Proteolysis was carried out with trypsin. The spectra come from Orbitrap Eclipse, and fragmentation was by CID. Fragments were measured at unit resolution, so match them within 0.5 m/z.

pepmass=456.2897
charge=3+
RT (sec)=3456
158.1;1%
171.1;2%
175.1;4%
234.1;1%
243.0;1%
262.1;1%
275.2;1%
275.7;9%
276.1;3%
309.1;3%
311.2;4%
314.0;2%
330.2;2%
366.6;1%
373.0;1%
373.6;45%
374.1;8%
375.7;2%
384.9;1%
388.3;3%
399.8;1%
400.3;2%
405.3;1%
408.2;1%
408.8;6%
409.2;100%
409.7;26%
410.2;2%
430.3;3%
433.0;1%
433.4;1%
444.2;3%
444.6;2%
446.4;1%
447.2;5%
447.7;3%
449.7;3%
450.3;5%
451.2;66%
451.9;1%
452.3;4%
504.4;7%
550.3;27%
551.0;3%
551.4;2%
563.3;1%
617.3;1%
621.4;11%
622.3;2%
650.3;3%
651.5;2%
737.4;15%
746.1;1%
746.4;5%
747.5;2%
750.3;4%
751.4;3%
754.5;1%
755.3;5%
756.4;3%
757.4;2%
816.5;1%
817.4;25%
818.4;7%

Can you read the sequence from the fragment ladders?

The uncharged mass of the precursor at m/z 456.2897 (3+) is 1365.847 Da.

Stepping through the y ions from the C-terminus, beginning from water plus a proton (19.018):
y1 451.2: +432.2 = K(+304.21)
y2 550.3: +99.1 = V
y3 621.4: +71.1 = A
y4 750.3: +128.9 = E
Difference between MH+ and the last y ion: 616.6 = tentatively R + R, after taking off the terminal +304.21

Reading from the N-terminal end, the b series starts at a proton (1.007):
b2 504.4: +503.4 = perhaps A + Q, after taking off the terminal +304.21 (order unknown)
b4 746.4: +242.0 = perhaps E + L/I, or N + Q (order unknown)
b5 817.4: +71.0 = A
Subtracting water and the last b ion from MH+: 531.4 = perhaps K(+304.21) + V (order unknown)

The complement of y 750.3 lies 113.2 from b 504.4: L/I

These singly charged ions give only part of the sequence: [gap 503.4]LEAVK(+304.21). Read L as L or I.

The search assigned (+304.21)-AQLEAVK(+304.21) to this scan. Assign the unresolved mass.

The gap of 503.4 is (+304.21)-AQ, calculated 503.303.
Its calculated mass is 1365.848 Da, and the precursor gives 1365.847.

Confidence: 99%
Explained peaks:
ion	m/z
y2^2	275.7
y3^2	311.2
b4^2	373.6
b5^2	409.2
b6-H2O^2	449.7
y1	451.2
b2	504.4
y2	550.3
y3	621.4
y3+i	622.3
b4	746.4
b4+i	747.5
y4	750.3
b5	817.4
b5+i	818.4